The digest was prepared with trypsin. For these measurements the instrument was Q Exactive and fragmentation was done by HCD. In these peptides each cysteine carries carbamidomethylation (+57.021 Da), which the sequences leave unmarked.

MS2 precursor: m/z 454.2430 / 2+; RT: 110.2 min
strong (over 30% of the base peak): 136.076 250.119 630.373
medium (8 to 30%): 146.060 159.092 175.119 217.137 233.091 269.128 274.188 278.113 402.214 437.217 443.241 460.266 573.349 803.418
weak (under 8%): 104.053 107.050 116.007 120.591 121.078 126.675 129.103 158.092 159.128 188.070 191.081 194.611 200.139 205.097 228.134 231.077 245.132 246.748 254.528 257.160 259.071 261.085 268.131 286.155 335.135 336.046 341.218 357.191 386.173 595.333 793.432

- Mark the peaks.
  y1	175.119
y2	274.188
y3	460.266
y4	573.349
y5	630.373
y6	793.432
b2	278.113
b3	335.135
y1-NH3	158.092
y2-NH3	257.160
y3-NH3	443.241
b2-NH3	261.085
a2	250.119
int(WV)	286.155
int(GIW)	357.191
imm. Y	136.076
imm. W	159.092

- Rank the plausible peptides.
  NYGIWVR [99%]

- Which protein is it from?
  60S ribosomal protein L18a (LOC112276918, A9S8S7), residues 75 to 81 (shared; other genes: 3).

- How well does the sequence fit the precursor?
  Calculation gives m/z 454.2429, hence an error of +0.3 ppm.